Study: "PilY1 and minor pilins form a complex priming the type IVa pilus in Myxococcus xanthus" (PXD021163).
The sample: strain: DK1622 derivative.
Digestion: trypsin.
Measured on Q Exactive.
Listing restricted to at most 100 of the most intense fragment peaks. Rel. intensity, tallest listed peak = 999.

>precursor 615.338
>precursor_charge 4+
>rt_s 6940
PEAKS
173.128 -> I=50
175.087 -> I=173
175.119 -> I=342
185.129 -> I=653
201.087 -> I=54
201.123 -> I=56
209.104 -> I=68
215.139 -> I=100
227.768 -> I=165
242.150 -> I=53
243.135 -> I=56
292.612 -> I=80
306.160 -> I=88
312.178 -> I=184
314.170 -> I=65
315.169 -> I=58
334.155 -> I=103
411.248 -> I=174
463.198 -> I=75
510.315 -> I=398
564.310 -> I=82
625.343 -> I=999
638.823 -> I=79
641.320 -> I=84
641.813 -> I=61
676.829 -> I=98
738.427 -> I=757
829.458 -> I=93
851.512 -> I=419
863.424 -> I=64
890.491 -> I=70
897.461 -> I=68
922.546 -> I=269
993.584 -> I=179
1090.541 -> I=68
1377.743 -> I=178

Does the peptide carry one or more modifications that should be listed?
No, none to report.

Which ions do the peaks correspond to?
ion	m/z
y1	175.119
b2	185.129
int AE	201.087
int HA	209.104
int EL-CO	215.139
int EL	243.135
int FW-CO	306.160
y2	312.178
int DVV	314.170
int FW	334.155
y3	411.248
int FWE	463.198
y4	510.315
y5	625.343
y6	738.427
y7	851.512
y8	922.546
y9	993.584
y13	1377.743

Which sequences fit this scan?
LAFWELLHAPSAEAALLDVVHR
Chance of being right: 0.99
Other possibilities: none close

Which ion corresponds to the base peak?
That's y5 at m/z 625.343, in other words the last 5 residues (DVVHR), charge 1+.

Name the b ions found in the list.
b2.

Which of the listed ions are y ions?
y1, y2, y3, y4, y5, y6, y7, y8, y9 and y13.

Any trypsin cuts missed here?
It has none.